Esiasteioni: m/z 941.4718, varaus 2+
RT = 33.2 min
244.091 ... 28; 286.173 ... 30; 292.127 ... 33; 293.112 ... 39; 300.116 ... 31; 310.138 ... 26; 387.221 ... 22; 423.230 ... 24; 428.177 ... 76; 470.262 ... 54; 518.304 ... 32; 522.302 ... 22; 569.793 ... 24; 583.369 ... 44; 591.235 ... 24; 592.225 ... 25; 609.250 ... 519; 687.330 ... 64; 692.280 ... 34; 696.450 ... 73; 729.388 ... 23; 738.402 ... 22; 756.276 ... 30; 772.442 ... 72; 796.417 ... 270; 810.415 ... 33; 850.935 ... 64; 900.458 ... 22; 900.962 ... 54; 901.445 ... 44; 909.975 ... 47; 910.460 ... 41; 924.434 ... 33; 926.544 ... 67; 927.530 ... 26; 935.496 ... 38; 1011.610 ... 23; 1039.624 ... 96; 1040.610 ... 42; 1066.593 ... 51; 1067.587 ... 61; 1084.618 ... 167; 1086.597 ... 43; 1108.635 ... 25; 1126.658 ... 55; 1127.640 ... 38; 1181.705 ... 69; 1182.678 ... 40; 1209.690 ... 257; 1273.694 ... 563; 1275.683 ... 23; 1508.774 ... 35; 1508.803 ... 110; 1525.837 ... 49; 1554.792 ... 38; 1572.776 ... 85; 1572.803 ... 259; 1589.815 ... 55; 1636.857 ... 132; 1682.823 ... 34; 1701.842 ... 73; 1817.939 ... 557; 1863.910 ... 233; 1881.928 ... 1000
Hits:
#1 IRQGKITELSM(ox)PSDQY: high
Elemental formula: C80H132N22O28S; Calculated monoisotopic mass: 1880.9302 Da; Precursor error: -0.6 ppm; Backbone bonds with an ion: 9 of 15; Source protein: Nuclear pore membrane glycoprotein 210 (NUP210, Q8TEM1); Position in protein: 266-281; Measured neutral mass: 1880.929 Da; Order taken from the database: I1-K5, T7-E8, P12-S13
Fragment ions: 292.127 = y2-H2O; 293.112 = y2-NH3; 310.138 = y2; 428.177 = internal PSDQ; 583.369 = b5; 591.235 = y5-H2O; 592.225 = y5-NH3; 609.250 = y5; 696.450 = b6; 729.388 = b13^2; 756.276 = y6; 850.935 = b15^2; 926.544 = b8; 1039.624 = b9; 1108.635 = b10-H2O; 1126.658 = b10; 1209.690 = b11-CH4SO; 1273.694 = b11; 1508.803 = b14-CH4SO; 1554.792 = b14-H2O; 1572.803 = b14; 1636.857 = b15-CH4SO; 1881.928 = p

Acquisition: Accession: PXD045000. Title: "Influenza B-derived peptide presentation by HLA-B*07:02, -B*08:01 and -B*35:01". The sample derives from Homo sapiens. Conditions of this sample: strain: C1R.B*07:02; material: B-lymphoblastoid cells; genotype: transfected with HLA-B*07:02; treatment: uninfected; extract: HLA class I peptides immunopurified with W6/32 antibody; fraction: pool 7. No enzymatic digestion preceded the measurement of these peptides. Instrument of acquisition: Q Exactive.